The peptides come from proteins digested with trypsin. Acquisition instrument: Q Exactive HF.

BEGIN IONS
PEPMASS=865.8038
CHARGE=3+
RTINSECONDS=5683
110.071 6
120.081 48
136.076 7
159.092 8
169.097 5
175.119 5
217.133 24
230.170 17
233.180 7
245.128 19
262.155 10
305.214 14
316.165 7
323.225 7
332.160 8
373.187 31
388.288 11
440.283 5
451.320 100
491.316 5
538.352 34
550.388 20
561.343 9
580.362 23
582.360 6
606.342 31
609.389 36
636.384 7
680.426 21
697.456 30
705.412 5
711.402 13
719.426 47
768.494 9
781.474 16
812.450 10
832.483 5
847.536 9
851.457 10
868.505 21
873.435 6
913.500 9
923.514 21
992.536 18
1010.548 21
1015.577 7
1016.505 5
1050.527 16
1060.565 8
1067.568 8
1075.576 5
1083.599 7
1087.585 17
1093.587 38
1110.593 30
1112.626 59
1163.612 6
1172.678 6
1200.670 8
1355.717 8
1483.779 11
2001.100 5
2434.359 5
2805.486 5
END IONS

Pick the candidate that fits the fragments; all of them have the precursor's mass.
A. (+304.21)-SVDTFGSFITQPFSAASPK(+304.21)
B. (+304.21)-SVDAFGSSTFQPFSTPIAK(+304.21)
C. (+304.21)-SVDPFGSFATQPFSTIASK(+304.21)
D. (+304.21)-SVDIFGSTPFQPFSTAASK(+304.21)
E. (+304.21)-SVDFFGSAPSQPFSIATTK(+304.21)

Choice D ((+304.21)-SVDIFGSTPFQPFSTAASK(+304.21)). b and y ions matched: 3 for A, 3 for B, 5 for C, 15 for D and 3 for E.

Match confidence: confident, 99%
Assigned peaks: imm(F) at 120.08 | int PF-CO at 217.13 | int PF at 245.13 | whole tag at 305.21 | int PFS at 332.16 | int PFQ at 373.19 | y1 at 451.32 | b2 at 491.32 | y2 at 538.35 | b3 at 606.34 | y3 at 609.39 | y4 at 680.43 | b4 at 719.43 | y5 at 781.47 | y6 at 868.51 | b6 at 923.51 | b7-H2O at 992.54 | b7 at 1010.55 | y7 at 1015.58 | b8-H2O at 1093.59 | y8 at 1112.63 | b10 at 1355.72 | b11 at 1483.78